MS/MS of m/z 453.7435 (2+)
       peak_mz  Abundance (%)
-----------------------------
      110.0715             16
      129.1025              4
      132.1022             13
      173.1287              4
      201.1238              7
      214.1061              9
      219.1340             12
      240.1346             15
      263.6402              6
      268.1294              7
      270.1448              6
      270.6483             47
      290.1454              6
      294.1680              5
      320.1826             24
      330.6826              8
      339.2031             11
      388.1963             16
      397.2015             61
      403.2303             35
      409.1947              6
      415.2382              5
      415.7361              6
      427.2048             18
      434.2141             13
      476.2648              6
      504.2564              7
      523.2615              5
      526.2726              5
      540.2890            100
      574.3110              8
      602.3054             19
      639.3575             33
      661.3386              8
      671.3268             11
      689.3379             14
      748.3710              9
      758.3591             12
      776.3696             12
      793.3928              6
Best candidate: [Gln->pyro-Glu]-QGVVHRDL (99%)
Modified residues: cyclisation to pyroglutamate on the N-terminus
Error: +0.6 ppm
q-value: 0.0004
Order not fixed by the main ion series: Q1-V3
Interpreted peaks:
m/z 132.1022: y1 +L
m/z 403.2303: y3 +RD
m/z 540.2890: y4 +H
m/z 270.6483: y4^2
m/z 639.3575: y5 +V
m/z 320.1826: y5^2
m/z 268.1294: b3 +[Gln->pyro-Glu]-QGV
m/z 504.2564: b5 +VH
m/z 330.6826: b6^2 +R
m/z 388.1963: b7^2 +D
m/z 523.2615: y4-NH3
m/z 758.3591: b7-NH3
m/z 240.1346: a3
m/z 476.2648: a5
m/z 294.1680: internal HR
m/z 409.1947: internal HRD
m/z 110.0715: Imm-H

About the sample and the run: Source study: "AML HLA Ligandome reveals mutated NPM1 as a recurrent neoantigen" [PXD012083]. The sample was obtained from Homo sapiens. The sample: clinical group: acute myeloid leukemia; extract: HLA-bound peptides (immunoprecipitation). The peptides were analyzed without enzymatic digestion. Precursors were fragmented using HCD.